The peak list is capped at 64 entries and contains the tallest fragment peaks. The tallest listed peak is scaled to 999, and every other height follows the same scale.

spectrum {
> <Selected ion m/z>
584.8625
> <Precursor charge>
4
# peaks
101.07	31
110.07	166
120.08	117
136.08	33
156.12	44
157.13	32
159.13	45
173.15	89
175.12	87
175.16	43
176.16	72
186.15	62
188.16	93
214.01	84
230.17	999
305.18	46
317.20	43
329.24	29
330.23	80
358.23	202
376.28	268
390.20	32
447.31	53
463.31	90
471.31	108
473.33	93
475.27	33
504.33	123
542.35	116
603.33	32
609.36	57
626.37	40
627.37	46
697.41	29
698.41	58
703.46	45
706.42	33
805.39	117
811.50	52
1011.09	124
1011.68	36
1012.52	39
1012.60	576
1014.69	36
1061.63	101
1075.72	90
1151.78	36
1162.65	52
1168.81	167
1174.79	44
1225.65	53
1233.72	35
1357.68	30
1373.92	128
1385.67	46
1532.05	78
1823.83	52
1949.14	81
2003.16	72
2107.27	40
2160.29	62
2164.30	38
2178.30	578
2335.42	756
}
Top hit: [TMT6plex]-SGTQSDK[TMT6plex]VTLK[TMT6plex]GAK[TMT6plex] 0.90
Modified residues: a TMT 6/10/11-plex tag on the N-terminus, a TMT 6/10/11-plex tag on K7, a TMT 6/10/11-plex tag on K11 and a TMT 6/10/11-plex tag on K14
Formula: C91[13C]16H186N22[15N]4O30
Calculated monoisotopic mass: 2335.4246 Da
Precursor error: -1.6 ppm
Matched intensity: 27%
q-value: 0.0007
Peak identities:
mz,ion
376.28,y1 +K[TMT6plex]
447.31,y2 +A
504.33,y3 +G
1075.72,y6 +TLK[TMT6plex]
1174.79,y7 +V
1532.05,y8 +K[TMT6plex]
317.20,b1 +[TMT6plex]-S
475.27,b3 +GT
603.33,b4 +Q
805.39,b6 +SD
1162.65,b7 +K[TMT6plex]
101.07,immonium Q
230.17,intact tag

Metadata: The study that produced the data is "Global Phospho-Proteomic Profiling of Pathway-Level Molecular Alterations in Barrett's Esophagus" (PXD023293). Origin (species): Homo sapiens. Conditions of this sample: material: esophageal biopsy; multiplexed: Barrett's esophagus, paired adjacent normal and non-Barrett's control biopsies. Peptides were generated by digestion with trypsin. Instrument of acquisition: Q Exactive HF-X. Where isotope peaks gave a fragment's charge, it was converted to its singly charged m/z.